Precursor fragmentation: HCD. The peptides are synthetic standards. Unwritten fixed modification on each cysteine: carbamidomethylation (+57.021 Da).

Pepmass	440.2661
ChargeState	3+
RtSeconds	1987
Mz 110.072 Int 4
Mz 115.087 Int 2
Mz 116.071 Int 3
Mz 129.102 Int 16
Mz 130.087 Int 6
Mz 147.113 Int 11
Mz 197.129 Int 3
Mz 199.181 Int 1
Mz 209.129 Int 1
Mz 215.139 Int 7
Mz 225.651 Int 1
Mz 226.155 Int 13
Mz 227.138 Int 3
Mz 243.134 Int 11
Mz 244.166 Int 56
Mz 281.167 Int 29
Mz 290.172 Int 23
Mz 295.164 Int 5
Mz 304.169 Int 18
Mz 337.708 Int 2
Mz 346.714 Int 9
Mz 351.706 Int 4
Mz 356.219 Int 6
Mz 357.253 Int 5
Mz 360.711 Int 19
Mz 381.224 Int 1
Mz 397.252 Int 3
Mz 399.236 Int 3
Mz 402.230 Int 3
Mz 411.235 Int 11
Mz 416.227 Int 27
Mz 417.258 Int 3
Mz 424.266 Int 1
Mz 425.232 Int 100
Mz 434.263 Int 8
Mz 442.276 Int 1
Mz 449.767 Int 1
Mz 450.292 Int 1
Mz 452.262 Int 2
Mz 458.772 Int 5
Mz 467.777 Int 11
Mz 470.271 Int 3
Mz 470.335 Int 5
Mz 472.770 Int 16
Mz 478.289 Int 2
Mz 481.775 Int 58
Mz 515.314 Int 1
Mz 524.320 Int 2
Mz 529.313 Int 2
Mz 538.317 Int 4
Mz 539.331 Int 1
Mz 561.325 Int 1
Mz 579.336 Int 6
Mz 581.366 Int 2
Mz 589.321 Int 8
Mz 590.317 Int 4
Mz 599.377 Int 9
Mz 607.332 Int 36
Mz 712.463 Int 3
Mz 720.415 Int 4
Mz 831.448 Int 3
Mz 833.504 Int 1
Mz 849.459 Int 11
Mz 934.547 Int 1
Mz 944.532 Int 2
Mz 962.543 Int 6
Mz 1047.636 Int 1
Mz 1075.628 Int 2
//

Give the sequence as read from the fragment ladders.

The precursor ion (m/z 440.2661, charge 3+) has a neutral mass of 1317.776 Da.

y ions in order from the C-terminus, measured from water plus a proton (19.018):
y1 147.113: +128.095 = K
y2 244.166: +97.053 = P
y3 357.253: +113.087 = L/I
y4 470.335: +113.082 = L/I
y5 599.377: +129.042 = E
y6 712.463: +113.086 = L/I
From the final y ion to the whole peptide (MH+): 606.32 = a gap (residues unknown)

b series (read from the N-terminus; start 1.007, a proton):
b2 243.134: +242.127 = maybe E + L/I, or K + N; order not shown
b3 399.236: +156.102 = R
b4 470.271: +71.035 = A
b5 607.332: +137.061 = H
b6 720.415: +113.083 = L/I
b7 849.459: +129.044 = E
b8 962.543: +113.084 = L/I
b9 1075.628: +113.085 = L/I
MH+ minus water minus the last b ion: 225.15 = maybe K + P; order not shown

What the steps support is <gap 242.127>RAHLELLPK; they leave the rest open. Any L could be I.

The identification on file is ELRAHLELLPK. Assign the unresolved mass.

242.127: EL, 242.127 by calculation
Whole peptide: calculated 1317.777 Da, measured 1317.776.

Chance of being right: 0.99
Peak identities:
- imm(H), 110.07
- y_1-H2O, 129.10
- y_1-NH3, 130.09
- y_1, 147.11
- a_2, 215.14
- y_2-H2O, 226.16
- y_2-NH3, 227.14
- b_2, 243.13
- y_2, 244.17
- b_5-H2O++, 295.16
- b_5++, 304.17
- b_6-H2O++, 351.71
- internal LEL, 356.22
- y_3, 357.25
- b_6++, 360.71
- b_3-H2O, 381.22
- y_10+++, 397.25
- b_3, 399.24
- b_7-H2O++, 416.23
- b_7++, 425.23
- precursor-H2O+++, 434.26
- a_4, 442.28
- b_4-H2O, 452.26
- b_4, 470.27
- y_4, 470.34
- b_8-H2O++, 472.77
- internal LRAH, 478.29
- b_8++, 481.78
- b_9-H2O++, 529.31
- b_9++, 538.32
- a_5, 579.34
- y_5-H2O, 581.37
- b_5-H2O, 589.32
- y_5, 599.38
- b_5, 607.33
- y_6, 712.46
- b_6, 720.42
- b_7-H2O, 831.45
- b_7, 849.46
- a_8, 934.55
- b_8-H2O, 944.53
- b_8, 962.54
- a_9, 1047.64
- b_9, 1075.63